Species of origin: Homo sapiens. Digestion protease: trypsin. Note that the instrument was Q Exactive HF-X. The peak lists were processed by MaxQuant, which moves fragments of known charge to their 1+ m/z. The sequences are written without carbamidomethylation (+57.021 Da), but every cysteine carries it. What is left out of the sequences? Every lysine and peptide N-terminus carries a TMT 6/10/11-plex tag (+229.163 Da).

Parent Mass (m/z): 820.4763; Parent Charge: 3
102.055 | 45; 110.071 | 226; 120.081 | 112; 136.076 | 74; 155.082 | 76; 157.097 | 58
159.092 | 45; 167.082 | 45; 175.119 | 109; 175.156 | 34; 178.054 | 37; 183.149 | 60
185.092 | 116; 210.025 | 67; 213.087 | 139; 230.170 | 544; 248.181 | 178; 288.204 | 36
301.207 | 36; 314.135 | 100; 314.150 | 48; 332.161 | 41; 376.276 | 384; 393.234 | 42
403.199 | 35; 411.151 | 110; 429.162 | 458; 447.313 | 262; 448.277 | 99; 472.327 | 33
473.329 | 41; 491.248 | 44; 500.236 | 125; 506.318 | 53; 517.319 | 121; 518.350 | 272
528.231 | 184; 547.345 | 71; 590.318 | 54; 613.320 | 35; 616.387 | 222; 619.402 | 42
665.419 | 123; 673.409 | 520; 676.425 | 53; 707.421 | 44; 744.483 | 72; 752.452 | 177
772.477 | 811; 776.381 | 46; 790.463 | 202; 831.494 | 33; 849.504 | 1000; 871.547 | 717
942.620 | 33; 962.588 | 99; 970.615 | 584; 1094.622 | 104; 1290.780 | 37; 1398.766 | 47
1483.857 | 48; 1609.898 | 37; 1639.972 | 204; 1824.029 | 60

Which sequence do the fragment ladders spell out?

Precursor: m/z 820.4763; charge: 3+; neutral mass: 2458.407 Da.

y series, C-terminal end first, starting from the mass of water plus a proton (19.018):
y1 376.276: +357.258 = K(+229.16)
y2 447.313: +71.037 = A
y3 518.350: +71.037 = A
y4 665.419: +147.069 = F
y5 752.452: +87.033 = S
y6 849.504: +97.052 = P
y7 962.588: +113.084 = L/I
From the last y ion to the intact peptide (MH+): 1496.83 = an open gap

We read the b series from the N-terminus, starting from a proton (1.007):
b? 517.319: +516.312 = a gap consistent with M + R, after taking off the terminal +229.16
b? 616.387: +99.068 = V
b? 673.409: +57.022 = G
b? 772.477: +99.068 = V
b? 871.547: +99.070 = V
b? 970.615: +99.068 = V
b? 1398.766: +428.151 = an open gap

Across the two ladders, b 1398.766 to the complement of y 962.588: 99.07 = V

Together the steps give [516.312]VGVVV[428.151]VLPSFAAK, with each open stretch written as its mass. L stands for leucine or isoleucine, which have the same mass.

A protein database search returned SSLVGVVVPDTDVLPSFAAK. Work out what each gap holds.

516.312 Da is [TMT6plex]-SSL, whose residues add up to 516.311.
428.151 Da is PDTD, whose residues add up to 428.154.
Calculated mass 2458.409 Da; observed 2458.407 Da.

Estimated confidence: very strong, 99%
Assignments:
- 120.081: immonium F
- 157.097: int(VG)
- 167.082: int(PS-H2O)
- 185.092: int(PS)
- 213.087: int(PD)
- 230.170: tag ion
- 314.135: int(PDT)
- 314.150: int(PSF-H2O)
- 332.161: int(PSF)
- 376.276: y1
- 403.199: int(PSFA)
- 429.162: int(PDTD)
- 447.313: y2
- 517.319: b3
- 518.350: y3
- 528.231: int(PDTDV)
- 616.387: b4
- 665.419: y4
- 673.409: b5
- 744.483: a6
- 752.452: y5
- 772.477: b6
- 831.494: y6-H2O
- 849.504: y6
- 871.547: b7
- 942.620: a8
- 962.588: y7
- 970.615: b8
- 1398.766: b12